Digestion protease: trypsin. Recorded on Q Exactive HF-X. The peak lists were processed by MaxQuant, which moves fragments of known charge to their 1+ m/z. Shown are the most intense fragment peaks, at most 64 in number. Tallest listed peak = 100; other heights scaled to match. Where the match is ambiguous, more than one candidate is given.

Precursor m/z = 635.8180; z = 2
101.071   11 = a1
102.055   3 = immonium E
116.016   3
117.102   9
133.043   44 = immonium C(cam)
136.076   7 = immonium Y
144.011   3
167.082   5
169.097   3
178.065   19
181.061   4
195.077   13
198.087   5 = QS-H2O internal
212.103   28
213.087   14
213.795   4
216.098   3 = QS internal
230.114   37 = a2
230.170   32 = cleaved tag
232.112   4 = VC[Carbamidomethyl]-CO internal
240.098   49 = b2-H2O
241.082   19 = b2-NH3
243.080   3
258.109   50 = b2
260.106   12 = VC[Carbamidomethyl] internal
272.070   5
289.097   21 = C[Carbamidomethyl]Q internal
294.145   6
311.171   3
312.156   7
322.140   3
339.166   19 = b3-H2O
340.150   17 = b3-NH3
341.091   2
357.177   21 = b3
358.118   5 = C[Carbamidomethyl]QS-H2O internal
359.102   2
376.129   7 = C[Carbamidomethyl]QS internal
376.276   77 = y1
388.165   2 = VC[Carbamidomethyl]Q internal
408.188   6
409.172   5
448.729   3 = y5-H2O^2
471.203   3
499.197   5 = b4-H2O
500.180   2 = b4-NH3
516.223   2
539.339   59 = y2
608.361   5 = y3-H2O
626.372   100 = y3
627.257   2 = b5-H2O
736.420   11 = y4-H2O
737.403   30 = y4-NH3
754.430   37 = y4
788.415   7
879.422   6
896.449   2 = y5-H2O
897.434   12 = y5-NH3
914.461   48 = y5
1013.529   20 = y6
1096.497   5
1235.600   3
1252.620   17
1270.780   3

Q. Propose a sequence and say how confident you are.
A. QEVC[Carbamidomethyl]QSYK[TMT6plex] (99%)

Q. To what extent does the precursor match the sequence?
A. Using the theoretical m/z of 635.8186, one obtains an error of -0.9 ppm.

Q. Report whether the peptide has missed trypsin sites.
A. None present.

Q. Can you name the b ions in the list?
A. b2 and b3.

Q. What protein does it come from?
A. Annexin A6 (ANXA6, P08133), residues 56 to 63.